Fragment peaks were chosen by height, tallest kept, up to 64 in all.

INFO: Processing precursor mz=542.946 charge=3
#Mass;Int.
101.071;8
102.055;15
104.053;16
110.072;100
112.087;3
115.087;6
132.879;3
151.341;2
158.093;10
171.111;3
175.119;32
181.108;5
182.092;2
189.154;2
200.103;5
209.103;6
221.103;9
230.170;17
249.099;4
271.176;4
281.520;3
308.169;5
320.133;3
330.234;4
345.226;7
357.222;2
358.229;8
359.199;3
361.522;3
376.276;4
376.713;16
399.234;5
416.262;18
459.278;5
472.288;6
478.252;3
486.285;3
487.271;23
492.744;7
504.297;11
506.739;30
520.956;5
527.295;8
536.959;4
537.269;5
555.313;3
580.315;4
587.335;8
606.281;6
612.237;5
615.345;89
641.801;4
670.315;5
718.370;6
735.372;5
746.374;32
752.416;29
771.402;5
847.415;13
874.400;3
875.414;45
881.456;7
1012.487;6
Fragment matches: imm. Q at 101.071, imm. E at 102.055, imm. M at 104.053, imm. H at 110.072, imm. R-NH3 at 112.087, y1-NH3 at 158.093, int. GL at 171.111, y1 at 175.119, int. HA-CO at 181.108, int. AQ at 200.103, int. HA at 209.103, intact tag at 230.170, y2-NH3 at 271.176, a1 at 330.234, y3 at 345.226, b1 at 358.229, y7++ at 376.713, y4-NH3 at 399.234, y4 at 416.262, a2 at 459.278, b2 at 487.271, b6++ at 506.739, y5-NH3 at 527.295, precursor-NH3+++ at 537.269, a3 at 587.335, b8++ at 606.281, b9++ at 641.801, b10++ at 670.315, a4 at 718.370, b4 at 746.374, y7 at 752.416, a5 at 847.415, b5 at 875.414, y8 at 881.456, b6 at 1012.487
Peptide matches:
* (tmt)-QEQMEHAQAGLR (0.99)
Elemental formula: C64[13C]4H112N21[15N]O22S | Theoretical neutral mass: 1625.8147 Da | Explained intensity: 71% | From protein: HIVEP zinc finger 2 (HIVEP2, A0A8V0XT29) | Species: Gallus gallus

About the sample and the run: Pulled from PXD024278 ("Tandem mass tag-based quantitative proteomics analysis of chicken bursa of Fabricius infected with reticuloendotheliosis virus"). Organism(s): Gallus gallus. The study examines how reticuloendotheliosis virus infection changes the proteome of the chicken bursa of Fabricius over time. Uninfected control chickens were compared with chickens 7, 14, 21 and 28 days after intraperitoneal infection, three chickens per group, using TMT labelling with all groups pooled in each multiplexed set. Experimental condition: strain: specific-pathogen-free chicken; material: bursa of Fabricius; fraction: 5. Digestion of the proteins employed trypsin. Instrument: Q Exactive Plus, HCD.